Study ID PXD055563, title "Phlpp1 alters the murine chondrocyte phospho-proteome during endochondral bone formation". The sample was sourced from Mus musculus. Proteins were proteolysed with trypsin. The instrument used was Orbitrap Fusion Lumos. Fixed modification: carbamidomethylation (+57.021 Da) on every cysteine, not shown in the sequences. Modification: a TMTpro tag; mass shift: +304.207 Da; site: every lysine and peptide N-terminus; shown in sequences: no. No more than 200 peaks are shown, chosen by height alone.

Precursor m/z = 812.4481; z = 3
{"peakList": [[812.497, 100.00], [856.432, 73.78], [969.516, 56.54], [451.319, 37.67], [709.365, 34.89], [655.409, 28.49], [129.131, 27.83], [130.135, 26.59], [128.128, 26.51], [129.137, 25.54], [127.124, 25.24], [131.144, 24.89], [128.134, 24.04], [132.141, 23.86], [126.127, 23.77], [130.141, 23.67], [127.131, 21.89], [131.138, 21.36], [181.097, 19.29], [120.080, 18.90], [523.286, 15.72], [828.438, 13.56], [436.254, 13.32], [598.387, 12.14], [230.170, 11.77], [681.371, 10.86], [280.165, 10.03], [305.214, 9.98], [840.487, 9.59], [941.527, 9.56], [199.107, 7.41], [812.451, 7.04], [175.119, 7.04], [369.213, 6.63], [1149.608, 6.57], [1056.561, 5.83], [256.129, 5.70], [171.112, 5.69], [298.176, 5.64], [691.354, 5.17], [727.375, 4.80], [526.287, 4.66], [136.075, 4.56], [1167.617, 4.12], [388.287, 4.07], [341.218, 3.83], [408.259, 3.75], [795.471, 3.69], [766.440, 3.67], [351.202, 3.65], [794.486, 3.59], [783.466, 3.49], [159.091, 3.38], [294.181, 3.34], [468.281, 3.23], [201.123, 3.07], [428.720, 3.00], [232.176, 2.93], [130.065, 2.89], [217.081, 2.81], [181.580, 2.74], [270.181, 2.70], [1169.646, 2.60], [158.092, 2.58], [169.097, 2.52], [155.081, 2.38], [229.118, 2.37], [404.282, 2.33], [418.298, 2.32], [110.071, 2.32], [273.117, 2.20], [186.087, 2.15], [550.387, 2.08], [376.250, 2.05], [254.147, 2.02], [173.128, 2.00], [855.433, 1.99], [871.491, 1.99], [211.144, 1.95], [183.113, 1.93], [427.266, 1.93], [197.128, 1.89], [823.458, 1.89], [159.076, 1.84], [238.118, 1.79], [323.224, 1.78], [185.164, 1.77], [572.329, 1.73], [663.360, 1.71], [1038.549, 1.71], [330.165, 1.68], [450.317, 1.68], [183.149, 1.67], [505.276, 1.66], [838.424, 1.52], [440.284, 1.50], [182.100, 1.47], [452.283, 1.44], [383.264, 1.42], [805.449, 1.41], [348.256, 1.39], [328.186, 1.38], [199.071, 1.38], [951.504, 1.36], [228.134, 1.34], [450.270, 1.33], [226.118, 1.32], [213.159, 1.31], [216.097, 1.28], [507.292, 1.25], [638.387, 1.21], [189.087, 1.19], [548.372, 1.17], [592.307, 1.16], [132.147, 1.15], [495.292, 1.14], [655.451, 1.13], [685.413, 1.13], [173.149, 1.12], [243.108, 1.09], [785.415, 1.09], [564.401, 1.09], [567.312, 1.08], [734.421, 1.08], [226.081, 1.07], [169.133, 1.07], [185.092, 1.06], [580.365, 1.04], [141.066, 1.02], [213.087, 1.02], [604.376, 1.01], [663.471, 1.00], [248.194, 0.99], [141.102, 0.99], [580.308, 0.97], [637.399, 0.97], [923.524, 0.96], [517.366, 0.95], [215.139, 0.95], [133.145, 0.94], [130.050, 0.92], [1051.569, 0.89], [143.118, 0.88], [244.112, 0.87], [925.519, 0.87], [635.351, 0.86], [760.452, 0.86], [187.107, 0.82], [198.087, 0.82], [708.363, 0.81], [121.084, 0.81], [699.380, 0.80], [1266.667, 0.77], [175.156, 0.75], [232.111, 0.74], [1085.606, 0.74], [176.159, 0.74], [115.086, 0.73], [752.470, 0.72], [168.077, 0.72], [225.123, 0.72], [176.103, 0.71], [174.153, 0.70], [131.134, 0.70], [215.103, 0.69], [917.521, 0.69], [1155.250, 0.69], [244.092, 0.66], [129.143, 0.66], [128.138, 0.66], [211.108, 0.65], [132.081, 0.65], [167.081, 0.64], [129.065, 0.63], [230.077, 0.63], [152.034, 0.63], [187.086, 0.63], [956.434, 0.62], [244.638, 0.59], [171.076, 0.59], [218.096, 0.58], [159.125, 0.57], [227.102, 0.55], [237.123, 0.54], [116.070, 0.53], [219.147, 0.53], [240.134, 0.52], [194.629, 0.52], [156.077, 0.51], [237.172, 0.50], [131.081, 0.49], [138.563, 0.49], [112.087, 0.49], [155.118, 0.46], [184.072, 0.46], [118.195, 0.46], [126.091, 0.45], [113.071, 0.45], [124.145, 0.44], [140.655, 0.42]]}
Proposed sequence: MSWFLPTVLDTGQGFK
Estimated probability: 0.99
Modified residues: only the fixed ones | Elemental formula: C102[13C]14H177N21[15N]4O29S | Precursor mass error: +0.4 ppm | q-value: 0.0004 | Source protein: Transmembrane protein 168 (Tmem168, Q91VX9) | Location: 678-693 | Species: Mus musculus
Peak assignments: y1 (451.319) | y2 (598.387) | y3 (655.409) | y4 (783.466) | y5 (840.487) | y6 (941.527) | y7 (1056.561) | y8 (1169.646) | b1 (436.254) | b2 (523.286) | b3 (709.365) | b4 (856.432) | b5 (969.516) | b7 (1167.617) | y3-H2O (637.399) | y3-NH3 (638.387) | y4-NH3 (766.440) | y5-NH3 (823.458) | y6-H2O (923.524) | y7-H2O (1038.549) | b2-H2O (505.276) | b3-H2O (691.354) | b4-H2O (838.424) | b5-H2O (951.504) | b7-H2O (1149.608) | a1 (408.259) | a2 (495.292) | a3 (681.371) | a4 (828.438) | precursor+++ (812.451) | internal TG-CO (131.081) | internal TG-H2O (141.066) | internal GQ-CO (158.092) | internal TG (159.076) | internal PT-CO (171.112) | internal TV-CO (173.128) | internal PT-H2O (181.097) | internal TV-H2O (183.113) | internal LP-CO (183.149) | internal VL-CO (185.164) | internal GQ (186.087) | internal DT-CO (189.087) | internal DT-H2O (199.071) | internal PT (199.107) | internal TV (201.123) | internal LP (211.144) | internal VL (213.159) | internal DT (217.081) | internal LD (229.118) | internal GQG (243.108) | internal PTV-H2O (280.165) | internal PTV (298.176) | internal VLD (328.186) | internal LDT (330.165) | internal PTVLD (526.287) | imm F (120.080) | imm W (159.091) | intact tag (305.214) | reporter ion (126.127) | reporter ion (127.124) | reporter ion (127.131) | reporter ion (128.128) | reporter ion (128.134) | reporter ion (128.138) | reporter ion (129.131) | reporter ion (129.137) | reporter ion (129.143) | reporter ion (130.135) | reporter ion (130.141) | reporter ion (131.134) | reporter ion (131.138) | reporter ion (131.144) | reporter ion (132.141) | reporter ion (132.147) | reporter ion (133.145) | imm F isotope (121.084) | internal PT-H2O isotope (182.100)